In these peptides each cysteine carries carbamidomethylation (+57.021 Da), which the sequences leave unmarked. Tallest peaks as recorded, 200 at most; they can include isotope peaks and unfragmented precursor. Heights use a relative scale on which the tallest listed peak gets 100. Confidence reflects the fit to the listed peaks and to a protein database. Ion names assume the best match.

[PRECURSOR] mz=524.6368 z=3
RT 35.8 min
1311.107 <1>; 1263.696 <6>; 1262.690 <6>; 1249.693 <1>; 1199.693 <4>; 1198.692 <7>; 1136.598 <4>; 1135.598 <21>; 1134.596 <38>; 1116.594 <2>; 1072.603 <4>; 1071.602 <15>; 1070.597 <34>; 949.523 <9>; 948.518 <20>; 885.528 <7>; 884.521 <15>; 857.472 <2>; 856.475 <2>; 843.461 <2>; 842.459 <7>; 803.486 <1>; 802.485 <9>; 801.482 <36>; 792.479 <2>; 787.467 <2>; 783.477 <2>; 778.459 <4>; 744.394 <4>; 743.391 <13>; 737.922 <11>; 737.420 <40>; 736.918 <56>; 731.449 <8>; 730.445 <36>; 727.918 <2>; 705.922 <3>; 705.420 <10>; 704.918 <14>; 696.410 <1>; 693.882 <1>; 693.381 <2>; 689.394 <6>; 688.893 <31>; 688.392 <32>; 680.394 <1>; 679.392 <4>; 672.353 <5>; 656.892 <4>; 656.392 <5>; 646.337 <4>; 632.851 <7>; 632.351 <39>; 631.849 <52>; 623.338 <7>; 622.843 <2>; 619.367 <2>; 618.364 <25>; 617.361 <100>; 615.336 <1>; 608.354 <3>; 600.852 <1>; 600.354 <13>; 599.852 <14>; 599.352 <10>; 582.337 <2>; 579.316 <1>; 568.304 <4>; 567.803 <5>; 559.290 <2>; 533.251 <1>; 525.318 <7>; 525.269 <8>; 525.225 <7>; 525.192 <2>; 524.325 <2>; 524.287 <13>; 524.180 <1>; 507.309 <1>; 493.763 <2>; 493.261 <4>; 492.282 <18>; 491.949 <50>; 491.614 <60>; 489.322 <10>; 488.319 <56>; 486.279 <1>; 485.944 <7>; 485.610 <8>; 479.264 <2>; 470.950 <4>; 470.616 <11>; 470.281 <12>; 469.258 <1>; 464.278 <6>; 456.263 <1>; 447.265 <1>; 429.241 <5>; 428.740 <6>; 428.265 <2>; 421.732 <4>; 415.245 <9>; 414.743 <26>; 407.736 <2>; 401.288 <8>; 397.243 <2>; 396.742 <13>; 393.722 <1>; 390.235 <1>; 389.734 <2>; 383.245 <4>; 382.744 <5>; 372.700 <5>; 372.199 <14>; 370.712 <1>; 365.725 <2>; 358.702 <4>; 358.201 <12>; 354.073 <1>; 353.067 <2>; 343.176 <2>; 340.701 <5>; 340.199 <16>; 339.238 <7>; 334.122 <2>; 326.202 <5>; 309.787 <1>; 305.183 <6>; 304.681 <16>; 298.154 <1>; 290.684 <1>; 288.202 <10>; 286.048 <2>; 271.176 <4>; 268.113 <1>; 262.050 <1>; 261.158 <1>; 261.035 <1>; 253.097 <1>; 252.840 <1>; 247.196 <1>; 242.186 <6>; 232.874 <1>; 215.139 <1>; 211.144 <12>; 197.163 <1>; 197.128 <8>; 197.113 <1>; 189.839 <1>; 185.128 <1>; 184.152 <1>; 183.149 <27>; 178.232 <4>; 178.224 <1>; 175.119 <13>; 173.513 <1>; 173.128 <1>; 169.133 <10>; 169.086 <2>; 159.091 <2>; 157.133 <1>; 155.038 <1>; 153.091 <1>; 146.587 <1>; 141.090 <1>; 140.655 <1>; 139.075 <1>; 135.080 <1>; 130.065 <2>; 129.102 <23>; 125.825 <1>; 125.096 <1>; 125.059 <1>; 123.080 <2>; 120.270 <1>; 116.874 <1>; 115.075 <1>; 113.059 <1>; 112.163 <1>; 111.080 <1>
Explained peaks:
175.119: y1 +R
288.202: y2 +L
401.288: y3 +I
488.319: y4 +S
617.361: y5 +E
730.445: y6 +L
365.725: y6^2+
801.482: y7 +A
948.518: y8 +M[Oxidation]
1134.596: y9 +W
567.803: y9^2+
1262.690: y10 +K
631.849: y10^2+
688.392: y11^2+ +I
736.918: y12^2+ +P
491.614: y12^3+
197.128: b2 +VP
842.459: b7
421.732: b7^2+
271.176: y2-NH3
599.352: y5-H2O
783.477: y7-H2O
884.521: y8-CH4SO
1070.597: y9-CH4SO
1116.594: y9-H2O
559.290: y9-NH3^2+
1198.692: y10-CH4SO
599.852: y10-CH4SO^2+
622.843: y10-H2O^2+
623.338: y10-NH3^2+
656.392: y11-CH4SO^2+
679.392: y11-H2O^2+
704.918: y12-CH4SO^2+
727.918: y12-H2O^2+
211.144: b4-NH3^2+
778.459: b7-CH4SO
169.133: a2
157.133: internal AL-CO
185.128: internal AL
242.186: internal IK
334.122: internal WM[Oxidation]
339.238: internal PIK
428.265: internal IKW
525.318: internal PIKW
533.251: internal KWM[Oxidation]A
672.353: internal PIKWM[Oxidation]
743.391: internal PIKWM[Oxidation]A
159.091: imm. W
489.322: y4 isotope
491.949: y12^3+ isotope
492.282: y12^3+ 2nd isotope
568.304: y9^2+ isotope
600.354: y10-CH4SO^2+ isotope
600.852: y10-CH4SO^2+ 2nd isotope
618.364: y5 isotope
619.367: y5 2nd isotope
632.351: y10^2+ isotope
632.851: y10^2+ 2nd isotope
656.892: y11-CH4SO^2+ isotope
688.893: y11^2+ isotope
689.394: y11^2+ 2nd isotope
705.420: y12-CH4SO^2+ isotope
705.922: y12-CH4SO^2+ 2nd isotope
731.449: y6 isotope
737.420: y12^2+ isotope
737.922: y12^2+ 2nd isotope
744.394: internal PIKWM[Oxidation]A isotope
802.485: y7 isotope
803.486: y7 2nd isotope
843.461: b7 isotope
885.528: y8-CH4SO isotope
949.523: y8 isotope
1071.602: y9-CH4SO isotope
1072.603: y9-CH4SO 2nd isotope
1135.598: y9 isotope
1136.598: y9 2nd isotope
1199.693: y10-CH4SO isotope
1263.696: y10 isotope
Top hit: VPIKWM[Oxidation]ALESILR, very strong, 99%
PTMs: oxidation on M6 | Precursor error: -1.2 ppm | Matched intensity: 74% | Backbone bonds with an ion: 12 of 12 | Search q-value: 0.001 | Protein: Receptor tyrosine-protein kinase erbB-2 (ERBB2, P04626) | Order not shown by the fragments: none

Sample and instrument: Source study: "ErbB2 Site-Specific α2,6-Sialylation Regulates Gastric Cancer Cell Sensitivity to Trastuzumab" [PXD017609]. The biological source of the sample is Homo sapiens. Recorded for this sample: material: ErbB2 immunoprecipitate, gel band. Digestion was done with trypsin. Precursors were fragmented using HCD; instrument: Orbitrap Fusion.